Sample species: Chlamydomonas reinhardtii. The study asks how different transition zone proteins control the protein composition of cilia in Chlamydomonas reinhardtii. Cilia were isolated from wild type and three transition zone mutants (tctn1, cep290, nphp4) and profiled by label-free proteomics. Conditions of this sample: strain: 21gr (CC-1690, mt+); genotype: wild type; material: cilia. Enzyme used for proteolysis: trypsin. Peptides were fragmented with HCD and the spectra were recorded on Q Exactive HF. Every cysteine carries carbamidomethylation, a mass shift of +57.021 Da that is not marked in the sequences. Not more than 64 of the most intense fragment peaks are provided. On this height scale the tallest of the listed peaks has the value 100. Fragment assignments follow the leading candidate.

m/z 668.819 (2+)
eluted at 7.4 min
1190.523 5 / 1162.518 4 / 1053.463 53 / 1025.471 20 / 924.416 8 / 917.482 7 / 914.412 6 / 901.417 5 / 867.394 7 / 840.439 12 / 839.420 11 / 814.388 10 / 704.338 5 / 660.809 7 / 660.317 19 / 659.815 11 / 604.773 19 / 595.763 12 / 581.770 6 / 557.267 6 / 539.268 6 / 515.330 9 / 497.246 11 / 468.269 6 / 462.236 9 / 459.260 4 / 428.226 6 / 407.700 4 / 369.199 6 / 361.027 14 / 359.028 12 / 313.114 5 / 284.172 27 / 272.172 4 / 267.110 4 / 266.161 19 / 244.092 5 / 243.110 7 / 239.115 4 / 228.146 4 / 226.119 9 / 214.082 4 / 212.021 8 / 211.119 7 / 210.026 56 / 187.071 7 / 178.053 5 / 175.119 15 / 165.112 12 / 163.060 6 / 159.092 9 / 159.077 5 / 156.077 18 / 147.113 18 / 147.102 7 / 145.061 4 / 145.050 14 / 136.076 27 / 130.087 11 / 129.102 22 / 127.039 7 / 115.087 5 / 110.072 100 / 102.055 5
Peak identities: y1 147.113, y2 284.172, b2 228.146, b4 428.226, b5 557.267, b6 704.338, b7 867.394, b8 924.416, b9 1053.463, b10 1190.523, b10++ 595.763, y1-H2O 129.102, y1-NH3 130.087, y2-H2O 266.161, b2-NH3 211.119, a9 1025.471, prec-H2O++ 659.815, GE-CO internal 159.077, GE internal 187.071, EH-CO internal 239.115, EH internal 267.110, E immonium 102.055, H immonium 110.072, Y immonium 136.076
Sequences that fit:
1) ARAEEFYGEHK (confidence 0.99)
Modifications: none; Chemical formula: C59H85N17O19; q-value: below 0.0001; Protein: Nucleoside diphosphate kinase 6 (CHLRE_16g654300v5, Q69B19); Location: 46-56; Organism: Chlamydomonas reinhardtii; Observed mass: 1335.623 Da; Order not shown by the fragments: A1-R2, A3-E4